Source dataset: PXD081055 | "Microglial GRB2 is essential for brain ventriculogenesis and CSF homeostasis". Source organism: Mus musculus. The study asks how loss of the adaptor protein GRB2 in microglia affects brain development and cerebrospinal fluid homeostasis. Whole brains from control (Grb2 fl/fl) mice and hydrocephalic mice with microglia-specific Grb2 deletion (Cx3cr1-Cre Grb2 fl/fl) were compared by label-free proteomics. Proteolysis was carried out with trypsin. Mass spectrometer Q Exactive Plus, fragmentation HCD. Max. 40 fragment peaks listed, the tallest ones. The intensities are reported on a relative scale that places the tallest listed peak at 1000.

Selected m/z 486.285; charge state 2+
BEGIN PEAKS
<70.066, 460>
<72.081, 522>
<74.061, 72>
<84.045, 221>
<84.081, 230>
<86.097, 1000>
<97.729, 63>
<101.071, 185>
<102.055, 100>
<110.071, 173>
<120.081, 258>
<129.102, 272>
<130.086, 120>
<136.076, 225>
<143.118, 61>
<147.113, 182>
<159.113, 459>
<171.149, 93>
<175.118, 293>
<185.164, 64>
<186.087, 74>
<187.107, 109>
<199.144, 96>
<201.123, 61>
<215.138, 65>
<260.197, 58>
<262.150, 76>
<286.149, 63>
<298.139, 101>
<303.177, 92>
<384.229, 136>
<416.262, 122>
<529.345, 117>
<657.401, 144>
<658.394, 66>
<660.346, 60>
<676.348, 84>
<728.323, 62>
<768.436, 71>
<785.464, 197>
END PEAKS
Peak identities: 72.08 (imm(V)), 84.05 (imm(Q-NH3)), 86.10 (imm(L/I)), 101.07 (imm(Q)), 159.11 (a2+), 175.12 (y1+), 187.11 (b2+), 286.15 (y2-NH3+), 298.14 (b3-NH3+), 303.18 (y2+), 416.26 (y3+), 529.35 (y4+), 657.40 (y5+), 768.44 (y6-NH3+), 785.46 (y6+)
Peptide call: SVQQLIQR
Chance of being right: 99%
Mods: none
Calculated mass: 970.5560 Da
Intensity explained: 54%
Cleavages seen: 6 of 7
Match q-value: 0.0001
Taxon: Mus musculus
Neutral mass: 970.555 Da
Residues the ladder does not order: S1-V2